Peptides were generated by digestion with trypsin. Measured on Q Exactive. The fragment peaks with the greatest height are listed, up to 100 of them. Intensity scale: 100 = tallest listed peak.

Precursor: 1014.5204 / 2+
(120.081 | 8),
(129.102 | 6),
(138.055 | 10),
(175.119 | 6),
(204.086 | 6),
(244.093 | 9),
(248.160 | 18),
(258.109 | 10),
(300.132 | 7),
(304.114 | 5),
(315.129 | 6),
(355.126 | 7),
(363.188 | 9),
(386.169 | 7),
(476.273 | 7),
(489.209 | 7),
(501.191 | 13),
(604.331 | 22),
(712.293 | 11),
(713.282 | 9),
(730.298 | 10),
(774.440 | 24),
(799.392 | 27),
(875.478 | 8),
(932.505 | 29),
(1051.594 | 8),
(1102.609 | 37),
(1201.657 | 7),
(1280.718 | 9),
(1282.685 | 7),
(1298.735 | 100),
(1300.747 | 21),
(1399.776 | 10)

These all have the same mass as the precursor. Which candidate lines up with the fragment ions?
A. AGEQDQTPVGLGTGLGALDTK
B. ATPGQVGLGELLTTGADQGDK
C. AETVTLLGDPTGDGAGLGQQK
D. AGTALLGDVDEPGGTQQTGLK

The answer is A. b and y ions matched to peaks: 15 for A, 0 for B, 0 for C and 0 for D.

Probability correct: 99%
Peak identities: 129.102 is y(1)-H2O+, 244.093 is internal-QD, 248.160 is y(2)+, 258.109 is b(3)+, 315.129 is internal-GEQ, 363.188 is y(3)+, 386.169 is b(4)+, 476.273 is y(4)+, 501.191 is b(5)+, 604.331 is y(6)+, 712.293 is b(7)-H2O+, 713.282 is b(7)-NH3+, 730.298 is b(7)+, 774.440 is y(8)+, 875.478 is y(9)+, 932.505 is y(10)+, 1102.609 is y(12)+, 1201.657 is y(13)+, 1280.718 is y(14)-H2O+, 1298.735 is y(14)+, 1399.776 is y(15)+